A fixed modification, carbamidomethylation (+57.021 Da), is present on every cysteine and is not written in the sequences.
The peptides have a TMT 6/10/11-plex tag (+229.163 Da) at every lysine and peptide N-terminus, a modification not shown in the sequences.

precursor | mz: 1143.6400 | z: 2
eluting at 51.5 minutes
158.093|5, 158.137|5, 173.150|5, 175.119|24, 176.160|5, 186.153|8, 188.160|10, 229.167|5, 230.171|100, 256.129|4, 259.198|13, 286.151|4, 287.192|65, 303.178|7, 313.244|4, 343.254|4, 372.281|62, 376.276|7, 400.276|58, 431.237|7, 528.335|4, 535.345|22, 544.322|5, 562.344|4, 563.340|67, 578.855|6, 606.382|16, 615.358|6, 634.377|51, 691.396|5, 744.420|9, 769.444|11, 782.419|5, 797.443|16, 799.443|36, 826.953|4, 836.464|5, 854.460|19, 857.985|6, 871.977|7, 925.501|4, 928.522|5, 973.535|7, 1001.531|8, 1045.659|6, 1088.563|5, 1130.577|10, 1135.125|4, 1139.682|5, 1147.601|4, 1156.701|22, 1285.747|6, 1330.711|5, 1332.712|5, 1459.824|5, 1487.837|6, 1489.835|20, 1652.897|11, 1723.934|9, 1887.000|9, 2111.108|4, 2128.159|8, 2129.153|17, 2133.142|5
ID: GIYAYGFEKPSAIQQR (99%)
Mods: only the fixed ones | Chemical formula: C100[13C]8H166N24[15N]2O28 | Matched intensity: 85% | Cleavages seen: 14 of 15 | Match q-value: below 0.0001 | Stretches of unproven order: P10-S11
Explained peaks:
cleaved tag 230.171
b3+ 563.340
b1+ 287.192
a2+ 372.281
b2+ 400.276
b4+ 634.377
y7+ 799.443
y1+ 175.119
y8+ 1156.701
a3+ 535.345
y11+ 1489.835
b6+ 854.460
b5+ 797.443
a4+ 606.382
a1+ 259.198
a5+ 769.444
y12+ 1652.897
b8+ 1130.577
y13+ 1723.934
b9++ 744.420
y14+ 1887.000
b7+ 1001.531
y3+ 431.237
b12++ 871.977
y2+ 303.178
a7+ 973.535
b9+ 1487.837
y5+ 615.358
y8++ 578.855
y9+ 1285.747
b11++ 836.464
y8-NH3+ 1139.682
y7-NH3+ 782.419
GFEK internal 691.396
b13++ 928.522
y4+ 544.322
y1-NH3+ 158.093
prec-NH3++ 1135.125
y12++ 826.953
y2-NH3+ 286.151
PSA internal 256.129

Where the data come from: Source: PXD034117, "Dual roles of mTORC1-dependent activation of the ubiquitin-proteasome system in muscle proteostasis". The biological material was derived from Mus musculus. Sample details: material: skeletal muscle. Digestion was done with trypsin. Mass spectrometer: Q Exactive HF.